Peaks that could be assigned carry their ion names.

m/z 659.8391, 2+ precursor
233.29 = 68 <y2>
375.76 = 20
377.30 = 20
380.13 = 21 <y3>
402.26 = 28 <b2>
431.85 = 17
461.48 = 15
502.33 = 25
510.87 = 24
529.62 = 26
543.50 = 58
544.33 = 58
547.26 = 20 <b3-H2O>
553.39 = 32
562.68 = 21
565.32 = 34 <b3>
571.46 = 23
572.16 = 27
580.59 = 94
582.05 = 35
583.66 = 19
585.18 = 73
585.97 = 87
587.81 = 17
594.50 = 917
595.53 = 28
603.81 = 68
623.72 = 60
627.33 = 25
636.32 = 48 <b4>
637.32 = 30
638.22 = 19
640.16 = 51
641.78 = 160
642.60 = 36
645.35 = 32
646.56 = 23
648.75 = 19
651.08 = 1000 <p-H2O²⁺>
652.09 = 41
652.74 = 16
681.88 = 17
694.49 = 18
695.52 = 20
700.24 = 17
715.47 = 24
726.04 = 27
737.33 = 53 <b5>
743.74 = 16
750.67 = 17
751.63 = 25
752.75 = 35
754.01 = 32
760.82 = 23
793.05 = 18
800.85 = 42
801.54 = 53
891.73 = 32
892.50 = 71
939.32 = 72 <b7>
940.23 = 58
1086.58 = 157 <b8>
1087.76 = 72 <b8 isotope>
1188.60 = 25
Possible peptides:
#1 (+229.16)-ATYATSDFTL (confidence 99%)
Calculated monoisotopic mass: 1317.6655 Da | Error: -1.4 ppm | Matched intensity: 36% | Backbone bonds with an ion: 6 of 9 | Species: Achromobacter lyticus | Observed mass: 1317.664 Da | Order not fixed by the main ion series: A1-T2, S6-D7, T9-L10

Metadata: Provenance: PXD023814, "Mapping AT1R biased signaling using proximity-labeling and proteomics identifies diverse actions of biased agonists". Species of origin: Homo sapiens. Proteolysis was carried out with trypsin. Peptides were fragmented with CID. Fragment masses are of low resolution, good to about 0.5 m/z.